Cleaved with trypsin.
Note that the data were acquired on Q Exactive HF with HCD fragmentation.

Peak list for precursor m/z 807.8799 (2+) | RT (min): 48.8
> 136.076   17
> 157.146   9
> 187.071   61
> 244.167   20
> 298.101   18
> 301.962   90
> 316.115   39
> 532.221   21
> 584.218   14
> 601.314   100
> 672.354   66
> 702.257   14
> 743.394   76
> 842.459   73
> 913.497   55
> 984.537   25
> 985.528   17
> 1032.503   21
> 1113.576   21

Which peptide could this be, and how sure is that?
GEEGEEAAVAAPEEVK
Confidence: 0.99

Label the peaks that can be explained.
b2 = 187.07 | b3-H2O = 298.10 | b3 = 316.12 | y5 = 601.31 | y6 = 672.35 | b7 = 702.26 | y7 = 743.39 | y8 = 842.46 | y9 = 913.50 | y10 = 984.54 | y11 = 1113.58

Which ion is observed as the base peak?
m/z 601.314 is identified as y5, representing the last 5 residues (PEEVK), charge 1+.

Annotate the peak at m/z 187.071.
The signal at m/z 187.071 is annotated b2: the first 2 residues (GE), charge 1+.

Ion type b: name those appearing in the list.
b2, b3 and b7.

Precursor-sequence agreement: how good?
Theoretical m/z 807.8783; mass error +2.0 ppm.